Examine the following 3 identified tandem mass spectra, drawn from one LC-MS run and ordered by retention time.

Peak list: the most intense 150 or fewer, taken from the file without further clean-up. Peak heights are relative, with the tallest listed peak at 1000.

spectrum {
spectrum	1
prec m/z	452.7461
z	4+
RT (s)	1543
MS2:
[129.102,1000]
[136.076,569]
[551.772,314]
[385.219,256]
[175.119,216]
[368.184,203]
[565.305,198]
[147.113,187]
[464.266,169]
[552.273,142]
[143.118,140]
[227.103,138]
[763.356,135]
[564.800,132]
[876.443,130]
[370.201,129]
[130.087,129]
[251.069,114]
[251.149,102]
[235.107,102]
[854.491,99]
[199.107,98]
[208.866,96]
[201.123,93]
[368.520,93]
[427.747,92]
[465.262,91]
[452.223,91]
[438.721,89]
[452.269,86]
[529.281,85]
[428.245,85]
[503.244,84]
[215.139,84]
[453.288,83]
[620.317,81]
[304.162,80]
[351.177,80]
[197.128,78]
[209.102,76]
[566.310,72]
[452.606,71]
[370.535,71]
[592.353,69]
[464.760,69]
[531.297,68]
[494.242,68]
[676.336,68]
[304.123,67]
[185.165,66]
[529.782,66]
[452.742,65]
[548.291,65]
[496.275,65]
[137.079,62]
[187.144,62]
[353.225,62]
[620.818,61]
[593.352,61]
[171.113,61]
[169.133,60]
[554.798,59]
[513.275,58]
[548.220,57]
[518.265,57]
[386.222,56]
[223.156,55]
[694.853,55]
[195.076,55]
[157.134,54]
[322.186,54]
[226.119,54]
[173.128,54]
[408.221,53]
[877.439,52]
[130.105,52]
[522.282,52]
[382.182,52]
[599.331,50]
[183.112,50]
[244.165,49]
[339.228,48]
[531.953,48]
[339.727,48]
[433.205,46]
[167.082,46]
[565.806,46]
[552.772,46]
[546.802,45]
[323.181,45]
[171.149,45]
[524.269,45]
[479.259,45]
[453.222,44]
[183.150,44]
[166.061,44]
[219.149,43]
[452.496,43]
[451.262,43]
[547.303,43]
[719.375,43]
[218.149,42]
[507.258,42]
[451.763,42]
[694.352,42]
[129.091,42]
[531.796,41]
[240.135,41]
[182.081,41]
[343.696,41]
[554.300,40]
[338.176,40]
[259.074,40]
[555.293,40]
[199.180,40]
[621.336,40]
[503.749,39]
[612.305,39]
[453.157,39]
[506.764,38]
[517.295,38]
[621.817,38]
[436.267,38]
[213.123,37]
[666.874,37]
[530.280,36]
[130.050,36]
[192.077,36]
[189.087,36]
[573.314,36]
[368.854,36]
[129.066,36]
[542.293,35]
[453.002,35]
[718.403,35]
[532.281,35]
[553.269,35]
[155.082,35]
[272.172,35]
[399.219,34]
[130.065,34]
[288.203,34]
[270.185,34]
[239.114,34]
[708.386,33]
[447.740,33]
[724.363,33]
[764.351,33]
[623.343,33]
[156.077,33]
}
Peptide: GGVHLKIPELSKDEER at M+1
Estimated probability: 99%
Measured neutral mass: 1806.955 Da (M+1 peak) | Residues the ladder does not order: G1-V3, K12-D13
What each peak is:
175.119  y1
304.162  y2
323.181  a4
351.177  b4
353.225  b7^2+
368.184  y9^3+
368.520  y9^3+ isotope
368.854  y9^3+ 2nd isotope
382.182  y6^2+
399.219  y13^4+
433.205  y3
436.267  a5
438.721  y7^2+
452.496  precursor^4+
452.742  precursor^4+ isotope
464.266  b5
494.242  y8-H2O^2+
503.244  y8^2+
503.749  y8^2+ isotope
531.953  y13^3+
551.772  y9^2+
552.273  y9^2+ isotope
552.772  y9^2+ 2nd isotope
553.269  y9^2+ 3rd isotope
592.353  b6
593.352  b6 isotope
676.336  y5
763.356  y6
876.443  y7
877.439  y7 isotope

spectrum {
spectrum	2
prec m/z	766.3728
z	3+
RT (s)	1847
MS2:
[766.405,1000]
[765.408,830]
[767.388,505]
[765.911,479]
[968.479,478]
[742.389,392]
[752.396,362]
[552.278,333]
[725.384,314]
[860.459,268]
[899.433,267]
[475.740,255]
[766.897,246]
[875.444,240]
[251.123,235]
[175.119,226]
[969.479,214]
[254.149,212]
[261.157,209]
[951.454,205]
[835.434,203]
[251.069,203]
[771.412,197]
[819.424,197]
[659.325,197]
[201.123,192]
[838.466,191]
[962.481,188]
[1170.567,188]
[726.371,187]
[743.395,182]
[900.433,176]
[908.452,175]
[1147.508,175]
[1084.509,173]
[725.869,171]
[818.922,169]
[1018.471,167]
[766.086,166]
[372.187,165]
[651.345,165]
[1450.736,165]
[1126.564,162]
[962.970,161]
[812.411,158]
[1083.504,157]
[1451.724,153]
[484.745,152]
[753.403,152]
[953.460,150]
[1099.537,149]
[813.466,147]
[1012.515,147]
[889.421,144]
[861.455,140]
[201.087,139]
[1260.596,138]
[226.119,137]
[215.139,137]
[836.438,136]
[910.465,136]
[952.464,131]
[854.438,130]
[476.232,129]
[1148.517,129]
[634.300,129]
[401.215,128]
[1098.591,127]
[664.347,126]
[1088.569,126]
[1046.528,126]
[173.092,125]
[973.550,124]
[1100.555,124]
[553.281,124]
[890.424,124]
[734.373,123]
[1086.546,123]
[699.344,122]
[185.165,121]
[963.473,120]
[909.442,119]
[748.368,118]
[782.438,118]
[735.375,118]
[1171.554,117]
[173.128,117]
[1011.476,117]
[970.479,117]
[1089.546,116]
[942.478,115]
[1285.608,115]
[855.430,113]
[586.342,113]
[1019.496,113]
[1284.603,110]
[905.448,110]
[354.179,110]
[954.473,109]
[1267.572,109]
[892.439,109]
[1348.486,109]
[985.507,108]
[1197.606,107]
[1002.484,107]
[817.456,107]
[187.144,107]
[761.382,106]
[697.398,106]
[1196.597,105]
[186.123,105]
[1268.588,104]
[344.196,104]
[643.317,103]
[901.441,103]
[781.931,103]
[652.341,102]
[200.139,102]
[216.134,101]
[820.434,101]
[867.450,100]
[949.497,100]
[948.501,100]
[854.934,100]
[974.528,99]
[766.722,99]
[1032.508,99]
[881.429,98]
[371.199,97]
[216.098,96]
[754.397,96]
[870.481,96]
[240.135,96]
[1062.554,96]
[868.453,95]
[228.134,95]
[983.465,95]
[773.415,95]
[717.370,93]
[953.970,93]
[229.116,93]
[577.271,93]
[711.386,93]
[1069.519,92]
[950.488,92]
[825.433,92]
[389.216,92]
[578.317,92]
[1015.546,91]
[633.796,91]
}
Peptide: QEGRPITADMANLM[Oxidation]TVYQNK at M+1
Estimated probability: 99%
Measured neutral mass: 2296.097 Da (M+1 peak) | Residues the ladder does not order: E2-D9, N19-K20
What each peak is:
261.157  y2
372.187  y3-NH3
389.216  y3
475.740  b9-H2O^2+
476.232  b9-NH3^2+
484.745  b9^2+
552.278  y4
553.281  y4 isotope
577.271  b11-NH3^2+
633.796  b12-H2O^2+
634.300  b12-NH3^2+
651.345  y5
664.347  b6-NH3
699.344  b13^2+
734.373  y6-H2O
735.375  y6-H2O isotope
752.396  y6
753.403  y6 isotope
835.434  b8-H2O
836.438  b8-H2O isotope
881.429  y7-H2O
899.433  y7
900.433  y7 isotope
901.441  y7 2nd isotope
950.488  b9-H2O
951.454  b9-NH3
952.464  b9-NH3 isotope
953.460  b9-NH3 2nd isotope
968.479  b9
969.479  b9 isotope
970.479  b9 2nd isotope
1011.476  y18-NH3^2+
1012.515  y8
1018.471  b18^2+
1062.554  y9-CH4SO
1084.509  y19^2+
1099.537  b10
1126.564  y9
1170.567  b11
1197.606  y10
1267.572  b12-NH3
1284.603  b12
1285.608  b12 isotope

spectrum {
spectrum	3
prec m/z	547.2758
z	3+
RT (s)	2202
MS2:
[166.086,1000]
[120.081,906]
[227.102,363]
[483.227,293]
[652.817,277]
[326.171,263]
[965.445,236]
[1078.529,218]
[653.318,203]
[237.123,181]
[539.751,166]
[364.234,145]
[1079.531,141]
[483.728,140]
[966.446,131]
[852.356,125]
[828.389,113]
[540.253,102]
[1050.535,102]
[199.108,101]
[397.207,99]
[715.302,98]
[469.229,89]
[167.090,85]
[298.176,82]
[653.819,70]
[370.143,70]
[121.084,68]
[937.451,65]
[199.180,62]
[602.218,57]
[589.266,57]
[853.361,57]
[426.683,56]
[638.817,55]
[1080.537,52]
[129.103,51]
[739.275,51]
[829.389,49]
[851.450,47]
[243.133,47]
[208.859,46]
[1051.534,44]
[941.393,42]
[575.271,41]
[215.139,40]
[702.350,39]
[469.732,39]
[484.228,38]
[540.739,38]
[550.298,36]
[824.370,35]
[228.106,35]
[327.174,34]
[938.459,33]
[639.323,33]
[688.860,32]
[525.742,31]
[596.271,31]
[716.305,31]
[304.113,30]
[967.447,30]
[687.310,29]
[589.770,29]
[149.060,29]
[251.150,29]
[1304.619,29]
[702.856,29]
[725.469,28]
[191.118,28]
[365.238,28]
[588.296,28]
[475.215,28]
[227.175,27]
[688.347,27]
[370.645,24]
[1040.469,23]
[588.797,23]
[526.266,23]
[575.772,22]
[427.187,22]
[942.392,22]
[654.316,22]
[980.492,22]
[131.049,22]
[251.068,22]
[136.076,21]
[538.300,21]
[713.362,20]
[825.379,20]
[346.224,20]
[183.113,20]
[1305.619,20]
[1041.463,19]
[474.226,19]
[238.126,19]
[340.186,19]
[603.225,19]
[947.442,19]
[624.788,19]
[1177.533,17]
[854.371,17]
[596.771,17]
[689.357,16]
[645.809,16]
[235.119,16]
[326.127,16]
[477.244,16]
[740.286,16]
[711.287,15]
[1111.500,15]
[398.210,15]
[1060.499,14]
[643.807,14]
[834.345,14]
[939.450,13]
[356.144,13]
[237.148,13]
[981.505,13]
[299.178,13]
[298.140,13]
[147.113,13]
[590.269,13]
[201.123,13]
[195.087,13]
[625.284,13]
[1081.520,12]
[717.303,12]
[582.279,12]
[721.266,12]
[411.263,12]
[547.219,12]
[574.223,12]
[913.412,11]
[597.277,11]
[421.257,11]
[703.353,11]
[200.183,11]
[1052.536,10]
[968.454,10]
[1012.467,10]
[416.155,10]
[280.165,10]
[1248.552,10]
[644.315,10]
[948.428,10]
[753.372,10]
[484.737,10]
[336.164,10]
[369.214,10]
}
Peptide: ILHGEYDHLPEVAF
Estimated probability: 99%
Error: +0.8 ppm | Measured neutral mass: 1638.806 Da | Residues the ladder does not order: none
What each peak is:
120.081  imm F
121.084  imm F isotope
136.076  imm Y
166.086  y1
167.090  y1 isotope
195.087  int(HG)
199.108  int(PE-CO)
199.180  a2
200.183  a2 isotope
227.102  int(PE)
227.175  b2
228.106  int(PE) isotope
237.123  y2
238.126  y2 isotope
251.150  int(LH)
326.171  int(PEV)
327.174  int(PEV) isotope
340.186  int(LPE)
346.224  b3-H2O
364.234  b3
365.238  b3 isotope
397.207  int(PEVA)
398.210  int(PEVA) isotope
416.155  int(YDH)
421.257  b4
474.226  b8-H2O^2+
477.244  int(HLPE)
483.227  b8^2+
483.728  b8^2+ isotope
484.228  b8^2+ 2nd isotope
550.298  b5
588.296  b10^2+
588.797  b10^2+ isotope
643.807  b11-H2O^2+
652.817  b11^2+
653.318  b11^2+ isotope
653.819  b11^2+ 2nd isotope
654.316  b11^2+ 3rd isotope
702.350  b12^2+
702.856  b12^2+ isotope
703.353  b12^2+ 2nd isotope
713.362  b6
828.389  b7
829.389  b7 isotope
937.451  a8
938.459  a8 isotope
947.442  b8-H2O
965.445  b8
966.446  b8 isotope
967.447  b8 2nd isotope
968.454  b8 3rd isotope
1050.535  a9
1051.534  a9 isotope
1052.536  a9 2nd isotope
1078.529  b9
1079.531  b9 isotope
1080.537  b9 2nd isotope
1304.619  b11
1305.619  b11 isotope

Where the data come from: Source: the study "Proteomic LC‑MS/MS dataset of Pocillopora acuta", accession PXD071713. In terms of species, the sample is from Pocillopora acuta. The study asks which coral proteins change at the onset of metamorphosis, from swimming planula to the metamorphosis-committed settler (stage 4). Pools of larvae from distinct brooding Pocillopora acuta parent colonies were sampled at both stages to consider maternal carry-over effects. The sample: material: whole larvae (pool of 10); time: planula larva. Proteolysis was carried out with trypsin. The spectra come from Q Exactive HF, and fragmentation was by HCD.